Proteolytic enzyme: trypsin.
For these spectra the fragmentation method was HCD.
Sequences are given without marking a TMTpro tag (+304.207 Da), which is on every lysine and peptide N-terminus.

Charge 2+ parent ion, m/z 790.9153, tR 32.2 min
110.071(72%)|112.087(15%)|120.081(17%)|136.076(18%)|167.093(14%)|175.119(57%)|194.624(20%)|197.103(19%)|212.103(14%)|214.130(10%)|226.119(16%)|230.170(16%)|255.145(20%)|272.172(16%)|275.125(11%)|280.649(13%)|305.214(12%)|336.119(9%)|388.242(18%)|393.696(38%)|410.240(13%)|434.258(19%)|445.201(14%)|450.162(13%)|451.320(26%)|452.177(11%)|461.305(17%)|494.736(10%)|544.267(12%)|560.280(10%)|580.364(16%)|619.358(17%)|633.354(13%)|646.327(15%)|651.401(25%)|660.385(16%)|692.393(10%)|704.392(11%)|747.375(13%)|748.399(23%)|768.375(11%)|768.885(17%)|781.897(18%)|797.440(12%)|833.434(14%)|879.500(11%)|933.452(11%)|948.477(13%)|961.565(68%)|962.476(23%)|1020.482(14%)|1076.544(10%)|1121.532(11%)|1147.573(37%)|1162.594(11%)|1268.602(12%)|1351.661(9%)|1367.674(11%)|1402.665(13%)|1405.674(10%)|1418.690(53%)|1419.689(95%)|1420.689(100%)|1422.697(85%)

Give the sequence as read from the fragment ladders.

Given a precursor m/z of 790.9153 and a charge of 2+, the neutral mass equals 1579.816 Da.

Stepping through the y ions from the C-terminus, beginning from water plus a proton (19.018):
y1 175.119: +156.101 = R
y2 272.172: +97.053 = P
y? 619.358: +347.186 = residues left unassigned
y? 748.399: +129.041 = E
y? 948.477: +200.078 = a gap (could be A + E, or C + P, in either order)
y? 1076.544: +128.067 = Q
y? 1147.573: +71.029 = A
From: last y ion; to: whole peptide (MH+); difference: 433.25 = E with the terminal +304.21

Starting from a proton (1.007), the b series reads from the N-terminus:
b1 434.258: +433.251 = E with the terminal +304.21
b3 633.354: +199.096 = a gap (could be A + Q, in either order)
b4 704.392: +71.038 = A
b5 833.434: +129.042 = E
b6 962.476: +129.042 = E
b8 1162.594: +200.118 = a gap (could be L/I + S, or T + V, in either order)
Gap from the last b ion to MH+ - H2O: 400.22 = residues left unassigned

b 1162.594 plus y 272.172 differs from the neutral mass plus two protons by 147.06 = F

Partial sequence: EAQAEE[200.118]FPR.

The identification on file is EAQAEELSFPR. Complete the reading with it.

200.118 Da is LS, whose residues add up to 200.116.
Its calculated mass is 1579.817 Da, and the precursor gives 1579.816.

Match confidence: 99%
Identified fragments:
| m/z | ion |
|---|---|
| 112.087 | imm R-NH3 |
| 120.081 | imm F |
| 175.119 | y1 |
| 255.145 | y2-NH3 |
| 272.172 | y2 |
| 305.214 | intact tag |
| 434.258 | b1 |
| 619.358 | y5 |
| 633.354 | b3 |
| 704.392 | b4 |
| 748.399 | y6 |
| 833.434 | b5 |
| 948.477 | y8 |
| 962.476 | b6 |
| 1076.544 | y9 |
| 1147.573 | y10 |
| 1162.594 | b8 |